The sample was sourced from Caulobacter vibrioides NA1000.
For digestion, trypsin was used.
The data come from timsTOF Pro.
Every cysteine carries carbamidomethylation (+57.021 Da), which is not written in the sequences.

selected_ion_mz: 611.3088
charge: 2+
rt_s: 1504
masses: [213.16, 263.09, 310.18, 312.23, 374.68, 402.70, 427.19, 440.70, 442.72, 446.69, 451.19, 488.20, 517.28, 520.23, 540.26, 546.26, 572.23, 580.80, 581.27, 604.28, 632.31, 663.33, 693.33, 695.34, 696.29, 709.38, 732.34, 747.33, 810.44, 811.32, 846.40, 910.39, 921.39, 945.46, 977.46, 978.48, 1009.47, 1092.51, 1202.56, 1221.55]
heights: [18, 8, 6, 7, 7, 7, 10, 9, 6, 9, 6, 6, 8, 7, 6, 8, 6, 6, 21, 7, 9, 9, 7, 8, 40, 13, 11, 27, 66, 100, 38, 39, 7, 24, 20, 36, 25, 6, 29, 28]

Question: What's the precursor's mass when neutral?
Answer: It is 1220.603 Da, since (m/z − 1.00728) × 2 gives that value.

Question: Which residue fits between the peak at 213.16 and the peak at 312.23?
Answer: The gap equals 99.07 and corresponds to valine (V), which has a residue mass of 99.07.

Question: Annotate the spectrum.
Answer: 213.16: b2, 312.23: b3, 446.69: y8-H2O^2, 517.28: y5-CH4SO, 581.27: y5, 696.29: y6, 811.32: y7, 846.40: y8-CH4SO, 910.39: y8, 945.46: y9-CH4SO, 1009.47: y9

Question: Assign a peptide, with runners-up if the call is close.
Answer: {"VLVVDDSATM(+15.99)R": 0.99}

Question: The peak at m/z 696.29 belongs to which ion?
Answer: m/z: 696.29 | Ion: y6 | Description: the last 6 residues (DSATMR), charge 1+